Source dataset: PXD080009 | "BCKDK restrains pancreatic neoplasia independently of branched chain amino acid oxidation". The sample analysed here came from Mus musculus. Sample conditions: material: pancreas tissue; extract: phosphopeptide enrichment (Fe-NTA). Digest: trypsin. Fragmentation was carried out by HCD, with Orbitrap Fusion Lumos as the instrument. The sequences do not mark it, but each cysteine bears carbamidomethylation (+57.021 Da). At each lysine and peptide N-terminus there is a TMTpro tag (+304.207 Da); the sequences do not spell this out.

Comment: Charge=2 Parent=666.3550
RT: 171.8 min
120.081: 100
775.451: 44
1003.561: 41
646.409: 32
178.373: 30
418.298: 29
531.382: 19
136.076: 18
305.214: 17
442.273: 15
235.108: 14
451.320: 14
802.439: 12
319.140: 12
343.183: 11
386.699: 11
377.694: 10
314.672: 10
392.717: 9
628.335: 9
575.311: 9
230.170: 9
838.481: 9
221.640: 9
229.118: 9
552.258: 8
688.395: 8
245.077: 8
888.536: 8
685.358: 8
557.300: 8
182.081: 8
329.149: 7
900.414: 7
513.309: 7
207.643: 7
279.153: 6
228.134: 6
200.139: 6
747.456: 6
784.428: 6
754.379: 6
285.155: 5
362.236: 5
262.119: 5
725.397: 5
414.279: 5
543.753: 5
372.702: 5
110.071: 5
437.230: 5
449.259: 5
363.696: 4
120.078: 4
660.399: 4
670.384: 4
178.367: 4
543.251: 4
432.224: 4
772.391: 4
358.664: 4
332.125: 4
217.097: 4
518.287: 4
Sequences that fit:
  LLDELDFY 99%
PTMs: only the fixed ones
Theoretical neutral mass: 1330.6981 Da
Protein: Carboxypeptidase B (Cpb1, B2RS76)
Organism: Mus musculus
Measured neutral mass: 1330.695 Da
Interpreted peaks: {"120.08": "imm. F", "136.08": "imm. Y", "182.08": "y1", "229.12": "int LD", "245.08": "int DE", "305.21": "whole tag", "329.15": "y2", "418.30": "b1", "531.38": "b2", "646.41": "b3", "747.46": "a4", "775.45": "b4", "888.54": "b5", "1003.56": "b6"}